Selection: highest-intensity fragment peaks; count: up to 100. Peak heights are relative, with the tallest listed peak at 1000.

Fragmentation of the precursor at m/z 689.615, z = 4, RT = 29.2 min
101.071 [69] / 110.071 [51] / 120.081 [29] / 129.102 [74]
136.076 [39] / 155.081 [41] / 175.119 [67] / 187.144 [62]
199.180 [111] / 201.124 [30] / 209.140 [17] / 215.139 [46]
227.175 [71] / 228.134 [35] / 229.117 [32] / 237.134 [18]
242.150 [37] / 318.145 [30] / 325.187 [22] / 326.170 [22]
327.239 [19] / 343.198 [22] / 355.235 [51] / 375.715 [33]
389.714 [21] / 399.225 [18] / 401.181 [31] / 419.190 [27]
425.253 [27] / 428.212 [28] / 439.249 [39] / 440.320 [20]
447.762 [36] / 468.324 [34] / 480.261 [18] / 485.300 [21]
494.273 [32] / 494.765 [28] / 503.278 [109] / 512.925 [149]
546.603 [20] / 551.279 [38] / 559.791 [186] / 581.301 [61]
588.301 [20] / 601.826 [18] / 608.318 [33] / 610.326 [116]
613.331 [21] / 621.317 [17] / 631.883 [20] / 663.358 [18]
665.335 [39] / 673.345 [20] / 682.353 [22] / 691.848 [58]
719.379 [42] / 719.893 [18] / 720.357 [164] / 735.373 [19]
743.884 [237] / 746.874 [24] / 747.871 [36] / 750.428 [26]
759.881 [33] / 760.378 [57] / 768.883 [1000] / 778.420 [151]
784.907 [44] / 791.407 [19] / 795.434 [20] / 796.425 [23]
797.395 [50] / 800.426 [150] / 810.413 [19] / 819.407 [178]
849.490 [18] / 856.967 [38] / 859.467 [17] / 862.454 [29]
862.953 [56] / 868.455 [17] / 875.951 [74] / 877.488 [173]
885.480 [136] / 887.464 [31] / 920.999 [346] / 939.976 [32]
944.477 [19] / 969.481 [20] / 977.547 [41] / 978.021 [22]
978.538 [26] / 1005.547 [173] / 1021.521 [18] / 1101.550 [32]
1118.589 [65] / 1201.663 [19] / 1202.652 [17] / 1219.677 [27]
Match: TLQHQGLVQITPGYTPPEFYPGRR
Chance of being right: 99%
Also possible: n/a
Modifications: none | Elemental formula: C126H191N35O35 | Calculated monoisotopic mass: 2754.4242 Da | Explained intensity: 60% | Bonds covered: 17 of 23 | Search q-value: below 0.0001 | Protein match: Serine/threonine protein kinase (Amuc_1994, B2UP34) | Organism: Akkermansia muciniphila
Ions assigned:
175.119,y1
485.300,y4
795.434,y6
1021.521,y8
559.791,y9++
691.848,y11++
720.357,y12++
768.883,y13++
512.925,y13+++
819.407,y14++
546.603,y14+++
875.951,y15++
939.976,y16++
215.139,b2
343.198,b3
480.261,b4
608.318,b5
665.335,b6
778.420,b7
389.714,b7++
877.488,b8
439.249,b8++
1005.547,b9
503.278,b9++
1219.677,b11
1101.550,y9-NH3
551.279,y9-NH3++
759.881,y13-H2O++
760.378,y13-NH3++
325.187,b3-H2O
326.170,b3-NH3
494.273,b9-H2O++
494.765,b9-NH3++
1201.663,b11-H2O
1202.652,b11-NH3
601.826,b11-NH3++
187.144,a2
750.428,a7
849.490,a8
977.547,a9
155.081,internal-PG
228.134,internal-VQ
242.150,internal-LQ
318.145,internal-PGY
419.190,internal-TPGY
101.071,Q immonium
110.071,H immonium
120.081,F immonium
136.076,Y immonium

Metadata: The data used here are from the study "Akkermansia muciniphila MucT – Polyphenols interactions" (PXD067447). The sample analysed here came from Akkermansia muciniphila ATCC BAA-835. Sample details: strain: MucT (ATCC BAA-835); material: cells; medium: basal medium; treatment: vehicle control; time: 21 h. Digestion enzyme: trypsin. The spectra come from Orbitrap Exploris 480, and fragmentation was by HCD.